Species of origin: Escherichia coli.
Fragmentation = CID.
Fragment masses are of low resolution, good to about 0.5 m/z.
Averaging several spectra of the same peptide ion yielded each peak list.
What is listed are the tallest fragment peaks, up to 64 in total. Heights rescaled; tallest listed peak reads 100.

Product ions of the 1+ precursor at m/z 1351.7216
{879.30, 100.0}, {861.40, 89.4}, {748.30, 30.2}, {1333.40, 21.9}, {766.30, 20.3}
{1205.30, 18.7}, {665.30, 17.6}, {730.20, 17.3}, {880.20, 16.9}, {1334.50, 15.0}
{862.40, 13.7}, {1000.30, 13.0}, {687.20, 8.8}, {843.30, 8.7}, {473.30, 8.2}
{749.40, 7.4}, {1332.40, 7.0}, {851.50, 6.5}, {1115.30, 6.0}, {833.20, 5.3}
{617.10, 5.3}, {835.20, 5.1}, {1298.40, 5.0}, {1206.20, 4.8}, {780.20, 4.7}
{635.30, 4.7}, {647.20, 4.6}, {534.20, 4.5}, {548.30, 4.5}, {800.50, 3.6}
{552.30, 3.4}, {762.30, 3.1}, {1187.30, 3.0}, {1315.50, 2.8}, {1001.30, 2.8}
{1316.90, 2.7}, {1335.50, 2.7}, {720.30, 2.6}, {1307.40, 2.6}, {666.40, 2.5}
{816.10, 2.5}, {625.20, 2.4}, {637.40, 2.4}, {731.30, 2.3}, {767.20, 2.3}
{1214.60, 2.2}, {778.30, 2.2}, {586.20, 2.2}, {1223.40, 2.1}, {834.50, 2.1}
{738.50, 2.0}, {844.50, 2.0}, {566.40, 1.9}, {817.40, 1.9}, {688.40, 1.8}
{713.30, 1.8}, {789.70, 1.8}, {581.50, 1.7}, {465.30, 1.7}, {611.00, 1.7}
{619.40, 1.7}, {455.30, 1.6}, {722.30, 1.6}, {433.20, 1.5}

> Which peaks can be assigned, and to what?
{"473.30": "y4", "647.20": "b6-H2O", "665.30": "b6", "666.40": "b6 iso1", "687.20": "y6", "748.30": "b7-H2O", "749.40": "b7-H2O iso1", "766.30": "b7", "767.20": "b7 iso1", "861.40": "b8-H2O", "862.40": "b8-H2O iso1", "879.30": "b8", "880.20": "b8 iso1", "1000.30": "y9", "1001.30": "y9 iso1", "1205.30": "b11", "1206.20": "b11 iso1", "1333.40": "precursor-H2O"}

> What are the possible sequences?
HVDSLITIPNDK - firm

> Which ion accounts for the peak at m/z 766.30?
Assignment for m/z 766.30: b7, i.e. the first 7 residues (HVDSLIT), charge 1+.

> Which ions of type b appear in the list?
b6, b7, b8 and b11.

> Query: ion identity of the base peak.
It is b8 at m/z 879.30: the first 8 residues (HVDSLITI), charge 1+.